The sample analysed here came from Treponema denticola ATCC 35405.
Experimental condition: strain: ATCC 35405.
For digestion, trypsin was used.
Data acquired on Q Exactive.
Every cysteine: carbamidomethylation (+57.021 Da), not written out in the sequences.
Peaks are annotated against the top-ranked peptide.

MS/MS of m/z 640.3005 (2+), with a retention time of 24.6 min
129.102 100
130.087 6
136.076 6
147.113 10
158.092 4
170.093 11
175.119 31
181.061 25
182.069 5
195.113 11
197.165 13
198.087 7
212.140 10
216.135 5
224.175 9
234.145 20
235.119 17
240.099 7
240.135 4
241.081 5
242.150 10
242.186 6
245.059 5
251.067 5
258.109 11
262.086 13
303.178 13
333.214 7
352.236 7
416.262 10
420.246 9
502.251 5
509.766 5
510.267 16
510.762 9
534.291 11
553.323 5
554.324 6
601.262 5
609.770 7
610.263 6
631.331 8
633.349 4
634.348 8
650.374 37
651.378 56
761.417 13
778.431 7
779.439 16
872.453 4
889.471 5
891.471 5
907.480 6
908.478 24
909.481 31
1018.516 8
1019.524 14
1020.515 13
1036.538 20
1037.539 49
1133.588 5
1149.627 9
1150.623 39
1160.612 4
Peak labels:
147.113  y1 +K
234.145  y2 +S
333.214  y3 +V
420.246  y4 +S
534.291  y5 +N
761.417  y7 +NL
889.471  y8 +Q
1018.516  y9 +E
509.766  y9++
262.086  b2 +NM[Oxidation]
129.102  y1-H2O
130.087  y1-NH3
216.135  y2-H2O
872.453  y8-NH3
198.087  b2-CH4SO
245.059  b2-NH3
Suggested sequence: NM[Oxidation]EQNLNSVSK
Certainty: 90%
Molecular formula: C50H86N16O21S
Mass error: -0.8 ppm
Explained intensity: 27%
Bond coverage: 8 of 10
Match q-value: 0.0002
Source protein: Alpha-2-macroglobulin family protein (TDE_2137, Q73KT0)
Location: 1516-1526
Species: Treponema denticola
Observed mass: 1278.586 Da
Order taken from the database: N1-M2, N5-L6
Apparently also in the isolation window: KLQEQPHIQR (2+), giving y1 175.119, b2 242.186, y2 303.178, y3 416.262, y4 553.323, y5 650.374, y6 778.431, y7 907.480